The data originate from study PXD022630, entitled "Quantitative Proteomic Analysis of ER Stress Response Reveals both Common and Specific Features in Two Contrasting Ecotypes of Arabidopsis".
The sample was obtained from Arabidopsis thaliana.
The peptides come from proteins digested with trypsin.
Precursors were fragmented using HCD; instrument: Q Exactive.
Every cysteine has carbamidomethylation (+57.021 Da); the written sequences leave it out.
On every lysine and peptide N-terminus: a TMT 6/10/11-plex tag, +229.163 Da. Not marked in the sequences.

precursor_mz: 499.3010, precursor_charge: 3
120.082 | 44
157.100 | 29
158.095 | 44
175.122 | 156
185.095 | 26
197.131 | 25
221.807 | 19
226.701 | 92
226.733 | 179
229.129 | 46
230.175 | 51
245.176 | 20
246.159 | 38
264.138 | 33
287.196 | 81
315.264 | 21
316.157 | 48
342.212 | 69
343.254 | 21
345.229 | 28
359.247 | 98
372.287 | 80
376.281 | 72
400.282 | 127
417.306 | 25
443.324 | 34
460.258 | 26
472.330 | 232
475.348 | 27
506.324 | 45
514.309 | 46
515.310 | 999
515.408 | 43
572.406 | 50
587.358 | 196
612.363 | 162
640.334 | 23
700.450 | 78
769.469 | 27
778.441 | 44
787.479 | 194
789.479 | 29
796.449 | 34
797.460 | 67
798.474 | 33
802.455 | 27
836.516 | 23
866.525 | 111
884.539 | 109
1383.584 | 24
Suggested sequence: GIDPPSLDLLAR (0.99)
PTMs: only the fixed ones
Molecular formula: C64[13C]4H115N16[15N]O20
Monoisotopic mass: 1494.8609 Da
Mass error: +13.5 ppm
Explained intensity: 73%
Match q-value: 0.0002
Labelled peaks: {"int PS-CO": 157.100, "y1-NH3": 158.095, "y1": 175.122, "int PS": 185.095, "tag ion": 230.175, "y2": 246.159, "b1": 287.196, "int SLD": 316.157, "int LDL": 342.212, "y3": 359.247, "a2": 372.287, "b2": 400.282, "y4": 472.330, "b3": 515.310, "y5": 587.358, "b4": 612.363, "y6": 700.450, "y7-H2O": 769.469, "b6-H2O": 778.441, "y7": 787.479, "b6": 796.449, "y8-H2O": 866.525, "y8": 884.539}